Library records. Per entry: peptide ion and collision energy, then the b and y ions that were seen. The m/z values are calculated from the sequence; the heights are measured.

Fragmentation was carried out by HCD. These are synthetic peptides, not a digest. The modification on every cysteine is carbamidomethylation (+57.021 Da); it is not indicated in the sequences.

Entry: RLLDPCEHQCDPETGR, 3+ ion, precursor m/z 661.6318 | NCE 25
m/z=333.188 I=2 assignment=y3
m/z=481.703 I=2 assignment=y8²⁺
m/z=498.303 I=60 assignment=b4
m/z=511.248 I=11 assignment=b8²⁺
m/z=550.233 I=7 assignment=y9²⁺
m/z=559.283 I=46 assignment=y5
m/z=575.277 I=14 assignment=b9²⁺
m/z=655.292 I=5 assignment=b10²⁺
m/z=712.806 I=64 assignment=b11²⁺
m/z=743.296 I=100 assignment=y12²⁺
m/z=825.854 I=7 assignment=b13²⁺
m/z=834.341 I=11 assignment=y7
m/z=884.429 I=6 assignment=b7
m/z=962.400 I=9 assignment=y8
m/z=1021.488 I=3 assignment=b8
m/z=1099.458 I=2 assignment=y9

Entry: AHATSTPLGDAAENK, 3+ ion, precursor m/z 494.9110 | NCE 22
m/z=147.113 I=7 assignment=y1
m/z=209.103 I=22 assignment=b2
m/z=261.156 I=6 assignment=y2
m/z=324.153 I=7 assignment=y6²⁺
m/z=333.664 I=50 assignment=b7²⁺
m/z=352.664 I=9 assignment=y7²⁺
m/z=390.198 I=23 assignment=y3
m/z=390.206 I=23 assignment=b8²⁺
m/z=418.717 I=5 assignment=b9²⁺
m/z=457.733 I=100 assignment=y9²⁺
m/z=461.235 I=25 assignment=y4
m/z=476.230 I=14 assignment=b10²⁺
m/z=511.749 I=6 assignment=b11²⁺
m/z=532.273 I=14 assignment=y5
m/z=569.268 I=70 assignment=b6
m/z=647.299 I=19 assignment=y6
m/z=704.321 I=95 assignment=y7
m/z=779.405 I=8 assignment=b8
m/z=817.405 I=15 assignment=y8
m/z=914.458 I=8 assignment=y9

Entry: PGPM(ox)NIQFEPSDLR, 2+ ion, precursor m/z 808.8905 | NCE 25
m/z=155.081 I=6 assignment=b2
m/z=175.119 I=14 assignment=y1
m/z=288.203 I=100 assignment=y2
m/z=399.170 I=8 assignment=b4
m/z=403.230 I=2 assignment=y3
m/z=513.213 I=7 assignment=b5
m/z=587.315 I=47 assignment=y5
m/z=626.297 I=14 assignment=b6
m/z=716.357 I=16 assignment=y6
m/z=731.853 I=37 assignment=y12²⁺
m/z=754.355 I=8 assignment=b7
m/z=760.364 I=12 assignment=y13²⁺
m/z=863.426 I=20 assignment=y7
m/z=901.424 I=4 assignment=b8
m/z=991.484 I=35 assignment=y8
m/z=1030.466 I=16 assignment=b9
m/z=1104.568 I=7 assignment=y9
m/z=1218.611 I=7 assignment=y10
m/z=1329.578 I=18 assignment=b12

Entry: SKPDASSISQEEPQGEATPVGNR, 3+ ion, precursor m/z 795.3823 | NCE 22
m/z=216.134 I=9 assignment=b2
m/z=271.656 I=7 assignment=y5²⁺
m/z=346.183 I=6 assignment=y3
m/z=542.305 I=30 assignment=y5
m/z=563.286 I=100 assignment=y11²⁺
m/z=565.770 I=6 assignment=b11²⁺
m/z=627.807 I=5 assignment=y12²⁺
m/z=630.291 I=16 assignment=b12²⁺
m/z=643.352 I=13 assignment=y6
m/z=673.315 I=5 assignment=b7
m/z=714.389 I=10 assignment=y7
m/z=742.847 I=8 assignment=b14²⁺
m/z=756.358 I=6 assignment=y14²⁺
m/z=771.358 I=5 assignment=b15²⁺
m/z=799.874 I=9 assignment=y15²⁺
m/z=835.879 I=7 assignment=b16²⁺
m/z=843.432 I=6 assignment=y8
m/z=871.397 I=10 assignment=b17²⁺
m/z=900.453 I=16 assignment=y9
m/z=921.921 I=14 assignment=b18²⁺
m/z=1019.982 I=4 assignment=b20²⁺
m/z=1085.006 I=4 assignment=y21²⁺
m/z=1125.565 I=27 assignment=y11
m/z=1130.532 I=5 assignment=b11
m/z=1259.575 I=45 assignment=b12
m/z=1484.686 I=4 assignment=b14

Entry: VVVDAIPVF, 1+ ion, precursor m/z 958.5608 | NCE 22
m/z=199.144 I=1 assignment=b2
m/z=298.213 I=1 assignment=b3
m/z=362.207 I=36 assignment=y3
m/z=413.239 I=2 assignment=b4
m/z=475.292 I=4 assignment=y4
m/z=484.277 I=48 assignment=b5
m/z=546.329 I=1 assignment=y5
m/z=597.361 I=100 assignment=b6
m/z=694.413 I=3 assignment=b7
m/z=760.424 I=1 assignment=y7
m/z=793.482 I=5 assignment=b8

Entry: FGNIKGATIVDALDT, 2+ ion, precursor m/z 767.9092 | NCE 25
m/z=120.066 I=3 assignment=y1
m/z=205.097 I=2 assignment=b2
m/z=235.092 I=21 assignment=y2
m/z=319.140 I=8 assignment=b3
m/z=348.177 I=11 assignment=y3
m/z=395.216 I=1 assignment=b8²⁺
m/z=419.214 I=4 assignment=y4
m/z=432.224 I=9 assignment=b4
m/z=451.758 I=8 assignment=b9²⁺
m/z=501.293 I=10 assignment=b10²⁺
m/z=534.241 I=5 assignment=y5
m/z=558.806 I=100 assignment=b11²⁺
m/z=560.319 I=3 assignment=b5
m/z=594.325 I=67 assignment=b12²⁺
m/z=617.341 I=1 assignment=b6
m/z=633.309 I=4 assignment=y6
m/z=650.867 I=9 assignment=b13²⁺
m/z=688.378 I=5 assignment=b7
m/z=694.375 I=1 assignment=y14²⁺
m/z=708.380 I=15 assignment=b14²⁺
m/z=746.393 I=1 assignment=y7
m/z=789.425 I=5 assignment=b8
m/z=847.441 I=1 assignment=y8
m/z=902.509 I=13 assignment=b9
m/z=975.499 I=1 assignment=y10
m/z=1001.578 I=14 assignment=b10
m/z=1103.594 I=1 assignment=y11
m/z=1116.605 I=9 assignment=b11
m/z=1187.642 I=19 assignment=b12
m/z=1216.678 I=1 assignment=y12
m/z=1300.726 I=6 assignment=b13
m/z=1330.721 I=1 assignment=y13
m/z=1415.753 I=1 assignment=b14

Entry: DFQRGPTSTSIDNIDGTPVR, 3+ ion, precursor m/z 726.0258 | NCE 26
m/z=175.119 I=16 assignment=y1
m/z=371.240 I=20 assignment=y3
m/z=529.309 I=37 assignment=y5
m/z=539.252 I=6 assignment=b10²⁺
m/z=547.262 I=7 assignment=b4
m/z=644.331 I=100 assignment=y12²⁺
m/z=644.336 I=100 assignment=y6
m/z=653.307 I=10 assignment=b12²⁺
m/z=701.337 I=5 assignment=b6
m/z=757.420 I=22 assignment=y7
m/z=766.871 I=14 assignment=b14²⁺
m/z=802.384 I=17 assignment=b7
m/z=871.463 I=17 assignment=y8
m/z=893.458 I=13 assignment=y17²⁺
m/z=986.490 I=36 assignment=y9
m/z=990.464 I=12 assignment=b9
m/z=1077.496 I=12 assignment=b10
m/z=1099.574 I=6 assignment=y10
m/z=1186.606 I=7 assignment=y11
m/z=1190.580 I=7 assignment=b11

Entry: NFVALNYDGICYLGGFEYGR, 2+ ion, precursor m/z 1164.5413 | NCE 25
m/z=175.119 I=7 assignment=y1
m/z=232.140 I=26 assignment=y2
m/z=262.119 I=55 assignment=b2
m/z=361.187 I=84 assignment=b3
m/z=395.204 I=26 assignment=y3
m/z=432.224 I=72 assignment=b4
m/z=524.246 I=31 assignment=y4
m/z=545.308 I=29 assignment=b5
m/z=659.351 I=16 assignment=b6
m/z=671.315 I=7 assignment=y5
m/z=728.336 I=24 assignment=y6
m/z=785.358 I=99 assignment=y7
m/z=822.414 I=25 assignment=b7
m/z=835.369 I=3 assignment=y14²⁺
m/z=892.391 I=2 assignment=y15²⁺
m/z=898.442 I=41 assignment=y8
m/z=937.441 I=12 assignment=b8
m/z=948.933 I=7 assignment=y16²⁺
m/z=984.451 I=9 assignment=y17²⁺
m/z=994.463 I=7 assignment=b9
m/z=1033.986 I=9 assignment=y18²⁺
m/z=1061.505 I=35 assignment=y9
m/z=1107.547 I=17 assignment=b10
m/z=1221.536 I=100 assignment=y10
m/z=1267.578 I=7 assignment=b11
m/z=1334.620 I=11 assignment=y11
m/z=1391.641 I=60 assignment=y12
m/z=1430.641 I=7 assignment=b12
m/z=1506.668 I=63 assignment=y13
m/z=1543.725 I=10 assignment=b13
m/z=1669.732 I=50 assignment=y14
m/z=1783.774 I=56 assignment=y15
m/z=1896.859 I=24 assignment=y16
m/z=1967.896 I=25 assignment=y17